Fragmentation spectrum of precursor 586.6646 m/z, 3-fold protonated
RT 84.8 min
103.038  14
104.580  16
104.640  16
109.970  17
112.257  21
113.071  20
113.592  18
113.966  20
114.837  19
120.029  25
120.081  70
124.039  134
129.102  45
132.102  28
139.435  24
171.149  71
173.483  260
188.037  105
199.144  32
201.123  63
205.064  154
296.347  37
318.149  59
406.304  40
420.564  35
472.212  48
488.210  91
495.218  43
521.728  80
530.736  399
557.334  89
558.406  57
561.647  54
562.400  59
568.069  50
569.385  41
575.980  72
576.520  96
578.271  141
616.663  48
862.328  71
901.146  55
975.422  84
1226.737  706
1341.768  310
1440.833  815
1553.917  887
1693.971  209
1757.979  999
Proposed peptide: GM[Oxidation]IVDPLRSGFPRALI
Confidence in the match: 90%
Elemental formula: C79H132N22O21S; Share of listed intensity explained: 59%; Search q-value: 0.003
Peaks accounted for: y1 132.10; y11 1226.74; y12 1341.77; y13 1440.83; y14 1553.92; b2 205.06; b3 318.15; p 1757.98; immonium F 120.08

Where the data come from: The sample is from Homo sapiens. Sample details: run type: fraction series; strain: SK-N-MC expressing HLA-A*02:01; material: cells; health: Ewing sarcoma; treatment: untreated; extract: HLA class I peptides (bb7.2 immunoprecipitation); fraction: 7. No protease was used to prepare these peptides. Note that the instrument was Orbitrap Fusion.